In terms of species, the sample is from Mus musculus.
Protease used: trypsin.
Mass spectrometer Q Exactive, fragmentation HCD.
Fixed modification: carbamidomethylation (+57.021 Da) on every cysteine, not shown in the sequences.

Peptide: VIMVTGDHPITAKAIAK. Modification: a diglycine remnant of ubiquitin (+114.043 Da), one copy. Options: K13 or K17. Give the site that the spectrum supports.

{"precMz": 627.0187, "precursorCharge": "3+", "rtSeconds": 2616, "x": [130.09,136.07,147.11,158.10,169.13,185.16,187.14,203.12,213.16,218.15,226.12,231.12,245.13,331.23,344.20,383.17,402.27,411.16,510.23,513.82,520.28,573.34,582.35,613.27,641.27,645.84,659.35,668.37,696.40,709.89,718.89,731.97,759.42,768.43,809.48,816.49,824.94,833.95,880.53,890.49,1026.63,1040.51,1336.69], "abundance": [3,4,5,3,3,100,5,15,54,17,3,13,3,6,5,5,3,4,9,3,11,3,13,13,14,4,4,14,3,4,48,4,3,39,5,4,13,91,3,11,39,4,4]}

Take y1 at 147.11, y2 at 218.15 and y3 at 331.23: this evidence fits K13 and not K17. The site of modification is K13; the peptide is VIMVTGDHPITAK(gg)AIAK.

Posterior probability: 99%
What each peak is: 130.09 y1-NH3, 147.11 y1, 185.16 a2, 203.12 int MV-CO, 213.16 b2, 218.15 y2, 231.12 int MV, 245.13 int IM, 331.23 y3, 344.20 b3, 402.27 y4, 411.16 int TGDH, 513.82 y9²⁺, 573.34 y10-H2O²⁺, 582.35 y10²⁺, 668.37 y12²⁺, 696.40 int PITAK(gg)A, 709.89 y13-H2O²⁺, 718.89 y13²⁺, 759.42 y14-H2O²⁺, 768.43 y14²⁺, 816.49 y7, 824.94 y15-H2O²⁺, 833.95 y15²⁺, 890.49 y16²⁺, 1026.63 y9